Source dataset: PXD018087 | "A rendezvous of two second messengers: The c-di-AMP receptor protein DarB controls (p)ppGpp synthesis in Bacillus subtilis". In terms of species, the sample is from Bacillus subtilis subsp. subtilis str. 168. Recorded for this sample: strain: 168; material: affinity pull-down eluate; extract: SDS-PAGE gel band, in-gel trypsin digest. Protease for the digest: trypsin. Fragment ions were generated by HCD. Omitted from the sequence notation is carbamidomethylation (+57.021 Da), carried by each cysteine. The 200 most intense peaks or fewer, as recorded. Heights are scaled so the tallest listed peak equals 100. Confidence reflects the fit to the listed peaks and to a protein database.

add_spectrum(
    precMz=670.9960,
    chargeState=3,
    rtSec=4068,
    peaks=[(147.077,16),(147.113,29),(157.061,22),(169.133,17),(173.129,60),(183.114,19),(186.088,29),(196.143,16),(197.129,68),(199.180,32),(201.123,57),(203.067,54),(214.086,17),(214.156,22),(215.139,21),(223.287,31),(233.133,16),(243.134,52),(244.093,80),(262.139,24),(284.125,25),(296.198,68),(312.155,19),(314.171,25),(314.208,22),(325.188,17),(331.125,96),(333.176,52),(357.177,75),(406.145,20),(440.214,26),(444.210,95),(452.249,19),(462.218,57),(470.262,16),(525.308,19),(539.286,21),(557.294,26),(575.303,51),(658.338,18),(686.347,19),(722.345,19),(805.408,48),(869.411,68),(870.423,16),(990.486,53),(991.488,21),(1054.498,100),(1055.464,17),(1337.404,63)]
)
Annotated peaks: 147.11 y1 +K, 262.14 y2 +D, 333.18 y3 +A, 462.22 y4 +E, 575.30 y5 +I, 722.35 y6 +M(+15.99), 869.41 y7 +F, 1054.50 y9 +GQ, 203.07 b2 +SD, 331.13 b3 +Q, 444.21 b4 +L, 557.29 b5 +L, 686.35 b6 +E, 805.41 y7-CH4SO, 990.49 y9-CH4SO, 539.29 b5-H2O, 658.34 a6, 314.17 internal-LEA, 357.18 internal-DQL, 470.26 internal-DQLL, 991.49 y9-CH4SO iso1
ID: SDQLLEATVGQFM(+15.99)IEADK
Confidence in the match: very strong, 99%
Mods: oxidation on M13; Calculated monoisotopic mass: 2009.9616 Da; Precursor error: +2.3 ppm; Explained intensity: 52%; From protein: Cyclic di-AMP receptor B (darB, O31698); Protein positions: 6-23; Termini: one end was not made by the enzyme; Order taken from the database: S1-D2, A7-V9, G10-Q11